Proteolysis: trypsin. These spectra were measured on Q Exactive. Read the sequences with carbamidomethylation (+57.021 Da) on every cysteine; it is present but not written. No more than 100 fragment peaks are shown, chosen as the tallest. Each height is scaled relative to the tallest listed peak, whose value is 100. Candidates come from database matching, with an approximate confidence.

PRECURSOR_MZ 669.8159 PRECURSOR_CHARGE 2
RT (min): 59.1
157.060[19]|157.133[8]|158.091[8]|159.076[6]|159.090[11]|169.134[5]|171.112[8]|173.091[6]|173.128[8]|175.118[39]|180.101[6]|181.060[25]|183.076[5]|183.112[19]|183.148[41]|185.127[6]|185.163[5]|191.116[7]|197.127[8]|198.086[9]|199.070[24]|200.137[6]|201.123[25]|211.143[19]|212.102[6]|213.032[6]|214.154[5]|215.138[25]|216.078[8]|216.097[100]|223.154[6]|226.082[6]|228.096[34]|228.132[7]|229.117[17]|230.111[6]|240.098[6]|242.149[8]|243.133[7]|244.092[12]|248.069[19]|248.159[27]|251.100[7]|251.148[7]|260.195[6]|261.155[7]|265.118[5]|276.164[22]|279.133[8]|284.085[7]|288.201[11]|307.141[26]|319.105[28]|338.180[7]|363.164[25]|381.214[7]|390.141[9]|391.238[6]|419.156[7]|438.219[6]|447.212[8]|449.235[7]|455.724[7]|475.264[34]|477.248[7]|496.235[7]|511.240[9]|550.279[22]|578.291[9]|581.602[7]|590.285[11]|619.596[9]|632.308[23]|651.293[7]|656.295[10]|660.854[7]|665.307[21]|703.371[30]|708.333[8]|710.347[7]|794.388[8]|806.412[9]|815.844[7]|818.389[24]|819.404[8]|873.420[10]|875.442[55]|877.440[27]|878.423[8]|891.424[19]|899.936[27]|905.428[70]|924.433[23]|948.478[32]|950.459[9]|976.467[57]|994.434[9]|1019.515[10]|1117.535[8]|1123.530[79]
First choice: SQFASDLDQATR
Confidence: 99%
Other candidates: none close
Molecular formula: C55H87N17O22; Calculated mass: 1337.6212 Da; Error: -2.9 ppm; Explained intensity: 34%; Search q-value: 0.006; Precursor neutral mass: 1337.617 Da
Explained peaks: 175.118: y1, 276.164: y2, 475.264: y4, 590.285: y5, 703.371: y6, 818.389: y7, 905.428: y8, 976.467: y9, 1123.530: y10, 216.097: b2, 363.164: b3, 158.091: y1-NH3, 198.086: b2-H2O, 199.070: b2-NH3